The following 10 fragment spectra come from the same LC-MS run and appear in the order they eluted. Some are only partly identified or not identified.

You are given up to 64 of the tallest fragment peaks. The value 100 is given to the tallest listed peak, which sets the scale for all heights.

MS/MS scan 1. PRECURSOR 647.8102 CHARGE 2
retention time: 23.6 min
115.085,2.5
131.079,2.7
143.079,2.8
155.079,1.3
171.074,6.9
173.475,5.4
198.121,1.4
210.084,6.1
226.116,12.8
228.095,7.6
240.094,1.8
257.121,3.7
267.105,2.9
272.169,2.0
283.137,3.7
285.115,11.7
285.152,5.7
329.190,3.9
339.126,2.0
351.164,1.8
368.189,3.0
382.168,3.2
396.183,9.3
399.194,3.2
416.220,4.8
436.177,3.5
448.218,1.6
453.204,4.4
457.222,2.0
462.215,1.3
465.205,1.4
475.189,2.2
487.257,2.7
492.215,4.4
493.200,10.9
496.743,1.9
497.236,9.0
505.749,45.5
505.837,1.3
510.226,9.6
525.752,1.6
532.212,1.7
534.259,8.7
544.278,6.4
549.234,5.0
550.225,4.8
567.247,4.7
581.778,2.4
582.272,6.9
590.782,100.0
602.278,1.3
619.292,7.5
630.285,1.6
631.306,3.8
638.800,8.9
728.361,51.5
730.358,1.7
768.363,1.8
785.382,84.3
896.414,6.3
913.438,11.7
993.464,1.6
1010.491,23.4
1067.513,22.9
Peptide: GGP(ox)GPQGPSGASGPR (0.90)
Fragment ions: [(143.079, "GP(ox)-28 internal"), (155.079, "GP internal"), (171.074, "GP(ox) internal"), (198.121, "PQ-28 internal"), (210.084, "b3-18"), (226.116, "PQ internal"), (228.095, "b3"), (257.121, "a4"), (267.105, "b4-18"), (272.169, "y2"), (283.137, "GPQ internal"), (285.115, "b4"), (329.190, "y3"), (382.168, "b5"), (396.183, "P(ox)GPQ internal"), (399.194, "y4-17"), (416.220, "y4"), (448.218, "y10-18(2+)"), (453.204, "P(ox)GPQG internal"), (457.222, "y10(2+)"), (487.257, "y5"), (492.215, "b6-18"), (493.200, "b6-17"), (496.743, "y11-18(2+)"), (497.236, "y11-17(2+)"), (505.749, "y11(2+)"), (510.226, "b6"), (525.752, "y12-17(2+)"), (534.259, "y12(2+)"), (544.278, "y6"), (549.234, "b7-18"), (550.225, "b7-17"), (567.247, "b7"), (581.778, "y13-18(2+)"), (582.272, "y13-17(2+)"), (590.782, "y13(2+)"), (619.292, "y14(2+)"), (631.306, "y7"), (638.800, "p-18(2+)"), (728.361, "y8"), (768.363, "y9-17"), (785.382, "y9"), (896.414, "y10-17"), (913.438, "y10"), (993.464, "y11-17"), (1010.491, "y11"), (1067.513, "y12")]

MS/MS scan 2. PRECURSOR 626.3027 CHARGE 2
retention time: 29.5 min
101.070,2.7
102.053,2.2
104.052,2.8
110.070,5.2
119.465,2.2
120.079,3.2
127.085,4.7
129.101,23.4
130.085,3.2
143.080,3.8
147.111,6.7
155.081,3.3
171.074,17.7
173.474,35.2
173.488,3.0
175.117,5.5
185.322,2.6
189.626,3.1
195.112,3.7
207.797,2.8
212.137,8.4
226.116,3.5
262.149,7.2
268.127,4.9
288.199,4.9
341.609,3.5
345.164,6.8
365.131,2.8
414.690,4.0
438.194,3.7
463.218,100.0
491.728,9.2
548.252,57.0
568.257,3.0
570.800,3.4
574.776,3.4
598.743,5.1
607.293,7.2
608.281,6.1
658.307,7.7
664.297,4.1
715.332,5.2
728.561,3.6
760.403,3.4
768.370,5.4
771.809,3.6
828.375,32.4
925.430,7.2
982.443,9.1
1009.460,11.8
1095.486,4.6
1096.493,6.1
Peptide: GVP(ox)GPP(ox)GPP(ox)GESR (0.70)
Fragment ions: [(102.053, "immonium E"), (127.085, "GP-28 internal"), (129.101, "a2"), (143.080, "P(ox)G-28 internal"), (155.081, "GP internal"), (171.074, "P(ox)G internal"), (175.117, "y1"), (262.149, "y2"), (268.127, "P(ox)GP internal"), (414.690, "y8(2+)"), (438.194, "P(ox)GPP(ox)G internal"), (463.218, "y9(2+)"), (491.728, "y10(2+)"), (548.252, "y11(2+)"), (658.307, "y6"), (715.332, "y7"), (828.375, "y8"), (925.430, "y9"), (982.443, "y10"), (1095.486, "y11"), (1096.493, "y11 iso1")]

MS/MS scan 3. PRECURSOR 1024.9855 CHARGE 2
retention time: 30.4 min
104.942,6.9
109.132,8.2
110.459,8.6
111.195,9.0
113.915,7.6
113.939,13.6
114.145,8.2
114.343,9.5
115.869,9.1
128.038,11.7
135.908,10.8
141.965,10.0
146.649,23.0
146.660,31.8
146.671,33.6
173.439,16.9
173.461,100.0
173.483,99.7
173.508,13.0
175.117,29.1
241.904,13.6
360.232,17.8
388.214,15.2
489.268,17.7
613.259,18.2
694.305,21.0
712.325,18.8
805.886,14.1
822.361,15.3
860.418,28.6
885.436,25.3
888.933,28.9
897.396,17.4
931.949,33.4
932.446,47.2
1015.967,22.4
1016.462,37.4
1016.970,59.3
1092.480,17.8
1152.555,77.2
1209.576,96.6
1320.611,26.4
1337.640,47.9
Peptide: GESGPQGVQGPP(ox)GPP(ox)GEEGKR (0.35)
Fragment ions: [(175.117, "y1"), (360.232, "y3"), (489.268, "y4"), (613.259, "b7"), (694.305, "b8-18"), (712.325, "b8"), (822.361, "b9-18"), (885.436, "y8"), (897.396, "b10"), (931.949, "y19(2+)"), (932.446, "y19(2+) iso1"), (1015.967, "p-18(2+)"), (1016.462, "p-17(2+)"), (1016.970, "p-17(2+) iso1"), (1152.555, "y11"), (1209.576, "y12"), (1320.611, "y13-17"), (1337.640, "y13")]

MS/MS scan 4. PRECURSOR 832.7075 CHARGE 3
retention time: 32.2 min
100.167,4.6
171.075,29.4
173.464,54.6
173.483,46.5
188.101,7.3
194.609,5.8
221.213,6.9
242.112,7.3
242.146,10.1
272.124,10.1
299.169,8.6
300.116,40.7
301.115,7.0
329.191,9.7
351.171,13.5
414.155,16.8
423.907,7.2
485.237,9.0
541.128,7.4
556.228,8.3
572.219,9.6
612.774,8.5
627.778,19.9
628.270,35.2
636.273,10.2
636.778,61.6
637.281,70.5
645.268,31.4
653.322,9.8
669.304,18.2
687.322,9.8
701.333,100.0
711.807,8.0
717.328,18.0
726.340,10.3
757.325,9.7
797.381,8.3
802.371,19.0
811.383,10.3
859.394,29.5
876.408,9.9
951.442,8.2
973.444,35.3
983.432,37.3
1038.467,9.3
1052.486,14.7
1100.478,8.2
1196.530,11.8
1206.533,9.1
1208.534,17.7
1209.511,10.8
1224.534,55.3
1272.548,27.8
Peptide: GDTGPAGP(ox)KGEP(ox)GAP(ox)GENGTP(ox)GAMGPR (0.20); or GDTGP(ox)AGPKGEP(ox)GAP(ox)GENGTP(ox)GAMGPR (0.10)
Fragment ions, assuming the first: [(171.075, "GP(ox) internal"), (242.112, "AGP(ox) internal"), (242.146, "P(ox)K internal"), (272.124, "GTP(ox) internal"), (299.169, "GP(ox)K internal"), (300.116, "GEP(ox) internal"), (329.191, "y3"), (351.171, "y7(2+)"), (414.155, "P(ox)GEN internal"), (556.228, "b7"), (612.774, "b14(2+)"), (627.778, "y13-18(2+)"), (628.270, "y13-17(2+)"), (636.778, "y13(2+)"), (637.281, "y13(2+) iso1"), (669.304, "b15(2+)"), (701.333, "y7"), (757.325, "y16(2+)"), (797.381, "b9"), (802.371, "y8"), (859.394, "y9"), (973.444, "y10"), (983.432, "b11"), (1206.533, "b14-18"), (1224.534, "b14"), (1272.548, "y13")]

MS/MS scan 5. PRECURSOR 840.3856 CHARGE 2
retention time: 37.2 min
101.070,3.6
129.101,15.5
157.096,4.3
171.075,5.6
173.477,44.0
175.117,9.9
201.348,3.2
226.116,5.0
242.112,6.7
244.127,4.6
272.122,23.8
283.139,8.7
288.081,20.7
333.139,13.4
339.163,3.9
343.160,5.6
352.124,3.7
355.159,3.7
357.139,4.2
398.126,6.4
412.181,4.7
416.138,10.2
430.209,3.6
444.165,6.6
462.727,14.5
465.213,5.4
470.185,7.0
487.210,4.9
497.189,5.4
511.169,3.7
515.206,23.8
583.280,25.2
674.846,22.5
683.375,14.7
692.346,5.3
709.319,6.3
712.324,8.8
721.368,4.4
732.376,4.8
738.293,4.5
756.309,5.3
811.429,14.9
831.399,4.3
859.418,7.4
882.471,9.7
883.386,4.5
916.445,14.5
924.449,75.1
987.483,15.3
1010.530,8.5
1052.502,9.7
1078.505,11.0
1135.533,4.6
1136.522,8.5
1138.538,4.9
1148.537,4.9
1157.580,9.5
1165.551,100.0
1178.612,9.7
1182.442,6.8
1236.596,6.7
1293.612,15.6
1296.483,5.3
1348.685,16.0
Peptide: DGDVGAP(ox)GAP(ox)GPAGPAGER (0.35)
Fragment ions: [(129.101, "VG-28 internal"), (157.096, "VG internal"), (171.075, "P(ox)G internal"), (175.117, "y1"), (226.116, "GPA internal"), (242.112, "GAP(ox) internal"), (272.122, "GDV internal"), (283.139, "GPAG internal"), (288.081, "b3"), (339.163, "AP(ox)GP internal"), (343.160, "DVGA internal"), (355.159, "P(ox)GAP(ox) internal"), (412.181, "P(ox)GAP(ox)G internal"), (444.165, "b5"), (462.727, "y10(2+)"), (487.210, "a6"), (497.189, "b6-18"), (515.206, "b6"), (583.280, "y13(2+)"), (738.293, "b9-18"), (756.309, "b9"), (924.449, "y10"), (1052.502, "y12"), (1148.537, "y13-17"), (1165.551, "y13"), (1236.596, "y14"), (1293.612, "y15")]

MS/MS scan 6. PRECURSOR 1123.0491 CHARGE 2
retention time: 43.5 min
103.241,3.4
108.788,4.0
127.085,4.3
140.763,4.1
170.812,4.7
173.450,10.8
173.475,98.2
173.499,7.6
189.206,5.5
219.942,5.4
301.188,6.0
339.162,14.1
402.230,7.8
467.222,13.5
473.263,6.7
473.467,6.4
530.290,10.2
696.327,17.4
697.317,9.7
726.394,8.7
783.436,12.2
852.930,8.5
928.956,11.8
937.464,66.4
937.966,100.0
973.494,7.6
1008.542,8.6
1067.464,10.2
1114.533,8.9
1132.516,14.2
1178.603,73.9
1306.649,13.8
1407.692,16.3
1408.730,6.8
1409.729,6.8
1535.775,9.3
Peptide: GDAGAP(ox)GPAGATGAP(ox)GPQGPVGATGPK (0.35)
Fragment ions: [(301.188, "y3"), (339.162, "AP(ox)GP internal"), (402.230, "y4"), (467.222, "P(ox)GPAGA internal"), (473.263, "y5"), (530.290, "y6"), (783.436, "y9"), (928.956, "y22-17(2+)"), (937.464, "y22(2+)"), (937.966, "y22(2+) iso1"), (1008.542, "y11"), (1067.464, "b14"), (1114.533, "p-17(2+)"), (1178.603, "y13"), (1306.649, "y15"), (1407.692, "y16"), (1535.775, "y18")]

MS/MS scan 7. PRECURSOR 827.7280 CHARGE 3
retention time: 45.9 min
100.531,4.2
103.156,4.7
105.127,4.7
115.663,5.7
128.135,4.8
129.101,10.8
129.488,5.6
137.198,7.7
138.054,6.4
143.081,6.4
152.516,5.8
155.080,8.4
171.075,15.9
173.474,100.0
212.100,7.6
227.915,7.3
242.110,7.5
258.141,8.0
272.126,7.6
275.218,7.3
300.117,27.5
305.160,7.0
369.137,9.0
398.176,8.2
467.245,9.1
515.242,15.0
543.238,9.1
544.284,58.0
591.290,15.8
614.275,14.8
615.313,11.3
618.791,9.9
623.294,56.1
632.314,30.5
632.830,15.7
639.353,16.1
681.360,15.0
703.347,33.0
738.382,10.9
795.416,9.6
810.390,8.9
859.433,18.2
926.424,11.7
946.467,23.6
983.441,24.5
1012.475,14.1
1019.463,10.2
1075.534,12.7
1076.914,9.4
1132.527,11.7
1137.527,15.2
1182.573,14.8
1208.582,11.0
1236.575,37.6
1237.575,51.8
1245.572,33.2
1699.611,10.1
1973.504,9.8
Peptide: not identified

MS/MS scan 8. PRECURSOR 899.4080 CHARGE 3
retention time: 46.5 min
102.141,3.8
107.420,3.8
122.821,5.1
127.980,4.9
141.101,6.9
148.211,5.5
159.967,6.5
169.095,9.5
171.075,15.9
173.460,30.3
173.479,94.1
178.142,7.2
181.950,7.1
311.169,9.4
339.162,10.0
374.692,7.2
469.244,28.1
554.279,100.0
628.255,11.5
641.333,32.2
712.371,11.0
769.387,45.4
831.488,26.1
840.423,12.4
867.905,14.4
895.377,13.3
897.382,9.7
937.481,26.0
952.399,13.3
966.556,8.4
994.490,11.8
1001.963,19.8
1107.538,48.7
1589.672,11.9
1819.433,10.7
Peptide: GFTGM(ox)QGPP(ox)GPP(ox)GSSGEP(ox)GPAGASGPAGPR (0.25); or GFTGMQGP(ox)P(ox)GPP(ox)GSSGEP(ox)GPAGASGPAGPR (0.10)
Fragment ions, assuming the first: [(141.101, "PA-28 internal"), (169.095, "PA internal"), (171.075, "P(ox)G internal"), (339.162, "P(ox)GPA internal"), (469.244, "y11(2+)"), (554.279, "y13(2+)"), (641.333, "y7"), (712.371, "y8"), (769.387, "y9"), (840.423, "y10"), (867.905, "y20(2+)"), (937.481, "y11"), (994.490, "y12"), (1107.538, "y13"), (1589.672, "b17")]

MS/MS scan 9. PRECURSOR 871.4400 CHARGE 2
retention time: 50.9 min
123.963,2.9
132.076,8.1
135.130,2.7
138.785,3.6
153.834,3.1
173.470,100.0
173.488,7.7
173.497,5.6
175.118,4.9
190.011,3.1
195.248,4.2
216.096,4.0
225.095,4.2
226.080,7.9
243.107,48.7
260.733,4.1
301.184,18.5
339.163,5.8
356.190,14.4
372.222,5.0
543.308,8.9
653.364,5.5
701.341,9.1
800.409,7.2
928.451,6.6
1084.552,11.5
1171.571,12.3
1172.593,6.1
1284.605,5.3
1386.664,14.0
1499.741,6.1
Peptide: no reliable match

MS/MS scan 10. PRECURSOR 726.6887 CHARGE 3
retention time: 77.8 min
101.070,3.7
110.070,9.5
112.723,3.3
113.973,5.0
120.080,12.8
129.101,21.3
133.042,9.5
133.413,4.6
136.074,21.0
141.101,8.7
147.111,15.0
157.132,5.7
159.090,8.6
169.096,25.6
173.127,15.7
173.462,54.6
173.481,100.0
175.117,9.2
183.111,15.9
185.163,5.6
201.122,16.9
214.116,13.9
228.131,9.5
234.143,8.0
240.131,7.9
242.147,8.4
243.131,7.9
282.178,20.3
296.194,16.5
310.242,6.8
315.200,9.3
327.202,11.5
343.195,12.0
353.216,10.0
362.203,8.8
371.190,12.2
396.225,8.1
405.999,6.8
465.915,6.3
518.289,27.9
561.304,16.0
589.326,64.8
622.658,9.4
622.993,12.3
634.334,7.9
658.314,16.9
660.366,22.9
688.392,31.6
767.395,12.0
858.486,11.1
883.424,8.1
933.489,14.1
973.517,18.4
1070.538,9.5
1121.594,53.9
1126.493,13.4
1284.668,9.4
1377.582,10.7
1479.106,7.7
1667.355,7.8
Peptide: AGLEWSSVC(cam)TNN(deam)GLVAGVQSK (0.90)
Fragment ions: [(101.070, "a2"), (129.101, "y1-18"), (133.042, "immonium C(cam)"), (147.111, "y1"), (159.090, "immonium W"), (228.131, "VAG internal"), (234.143, "y2"), (242.147, "b3"), (327.202, "VAGV internal"), (343.195, "a4"), (362.203, "y3"), (371.190, "b4"), (518.289, "y5"), (589.326, "y6"), (688.392, "y7"), (973.517, "y10"), (1070.538, "y11-17")]

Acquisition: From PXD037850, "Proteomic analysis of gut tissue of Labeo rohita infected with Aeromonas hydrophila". Organism(s): Labeo rohita. SDS lysis, FASP trypsin digestion, C18 tip cleanup; 1 ug peptides on Easy-nLC 1200 with Orbitrap Fusion, 120 min gradient, DDA, label-free quantification. Experimental condition: material: intestine tissue; treatment: vehicle (PBS injection); time: 48 hours post infection. The digestion used trypsin. How were the spectra acquired? On Orbitrap Fusion, using HCD.